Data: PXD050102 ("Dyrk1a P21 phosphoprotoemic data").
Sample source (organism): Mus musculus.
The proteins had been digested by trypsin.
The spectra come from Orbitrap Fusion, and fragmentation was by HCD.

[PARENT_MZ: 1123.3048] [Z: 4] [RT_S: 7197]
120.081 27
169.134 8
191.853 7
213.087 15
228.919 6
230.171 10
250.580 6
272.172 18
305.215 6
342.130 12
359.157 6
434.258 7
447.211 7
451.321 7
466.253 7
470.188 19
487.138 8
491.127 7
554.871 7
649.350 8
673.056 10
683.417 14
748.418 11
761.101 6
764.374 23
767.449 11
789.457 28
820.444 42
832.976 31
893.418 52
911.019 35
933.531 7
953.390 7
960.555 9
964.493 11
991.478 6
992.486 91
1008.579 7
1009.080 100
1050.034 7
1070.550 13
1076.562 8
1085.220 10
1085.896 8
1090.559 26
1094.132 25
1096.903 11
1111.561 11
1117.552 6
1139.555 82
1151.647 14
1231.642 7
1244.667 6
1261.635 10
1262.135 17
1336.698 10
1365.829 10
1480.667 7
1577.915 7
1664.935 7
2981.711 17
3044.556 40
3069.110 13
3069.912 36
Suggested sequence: [TMTpro]-ENTDEVFPDEQLS[Phospho]DGENGIPVGVSPDK[TMTpro]LPGSLGHPR (confidence 0.99)
Mods: a TMTpro tag on the N-terminus, phosphorylation on S13 and a TMTpro tag on K27
Share of listed intensity explained: 65%
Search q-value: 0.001
From protein: Tau-tubulin kinase 2 (Ttbk2, Q3UVR3)
Protein positions: 341-376
Protein's organism: Mus musculus
Neutral mass: 4489.190 Da
Identified fragments: 120.081 -> Imm-F; 213.087 -> internal-PD; 272.172 -> y2+; 305.215 -> cleaved tag; 342.130 -> internal-PDE; 434.258 -> b1+; 466.253 -> y4+; 470.188 -> internal-PDEQ; 649.350 -> b3+; 673.056 -> y17+++; 683.417 -> y10++; 764.374 -> b4+; 789.457 -> y12++; 820.444 -> y8+; 832.976 -> y13++; 893.418 -> b5+; 911.019 -> y15++; 933.531 -> y9+; 960.555 -> y16++; 964.493 -> a6+; 992.486 -> b6+; 1009.080 -> y17++; 1094.132 -> y19++; 1111.561 -> a7+; 1139.555 -> b7+; 1365.829 -> y10+; 1480.667 -> b10+; 1577.915 -> y12+; 1664.935 -> y13+